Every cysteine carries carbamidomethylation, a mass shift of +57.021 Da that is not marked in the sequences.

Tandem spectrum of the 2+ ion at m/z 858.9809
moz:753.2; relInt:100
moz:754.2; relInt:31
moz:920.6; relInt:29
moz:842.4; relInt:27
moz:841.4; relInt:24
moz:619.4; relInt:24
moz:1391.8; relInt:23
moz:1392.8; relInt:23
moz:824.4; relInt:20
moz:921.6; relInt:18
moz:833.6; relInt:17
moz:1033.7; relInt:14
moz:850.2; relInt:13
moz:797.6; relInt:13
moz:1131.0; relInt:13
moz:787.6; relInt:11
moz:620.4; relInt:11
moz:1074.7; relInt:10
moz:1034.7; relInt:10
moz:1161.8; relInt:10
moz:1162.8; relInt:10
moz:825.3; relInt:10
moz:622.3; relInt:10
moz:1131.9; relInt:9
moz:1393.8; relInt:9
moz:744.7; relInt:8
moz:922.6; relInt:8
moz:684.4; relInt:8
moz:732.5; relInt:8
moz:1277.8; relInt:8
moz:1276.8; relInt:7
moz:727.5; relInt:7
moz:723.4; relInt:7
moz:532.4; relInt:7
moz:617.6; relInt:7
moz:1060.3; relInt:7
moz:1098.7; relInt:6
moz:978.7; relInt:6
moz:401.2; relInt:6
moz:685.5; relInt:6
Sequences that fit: {"VLIN[+0.9840]DQLSTISMILR": "70%", "VLINDQ[+0.9840]LSTISMILR": "30%"}
These differ only in where the modification sits.
Neutral mass: 1715.947 Da
Annotation under the best match: 401.2 -> y3 | 532.4 -> y4 | 619.4 -> y5 | 732.5 -> y6 | 833.6 -> y7 | 920.6 -> y8 | 1033.7 -> y9 | 1161.8 -> y10 | 1276.8 -> y11 | 1391.8 -> y12 | 753.2 -> y13 2+ | 684.4 -> b6 | 797.6 -> b7 | 1098.7 -> b10 | 850.2 -> precursor-H2O 2+ | 620.4 -> y5 M+1 | 921.6 -> y8 M+1 | 1034.7 -> y9 M+1 | 1392.8 -> y12 M+1

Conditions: The sample comes from Saccharomyces cerevisiae. Sample details: material: Snf2-GFP affinity purification; extract: GFP nanobody pull-down, in-gel trypsin digest. The digest was prepared with trypsin. The data come from Orbitrap Fusion. Fragment masses are of low resolution, good to about 0.5 m/z.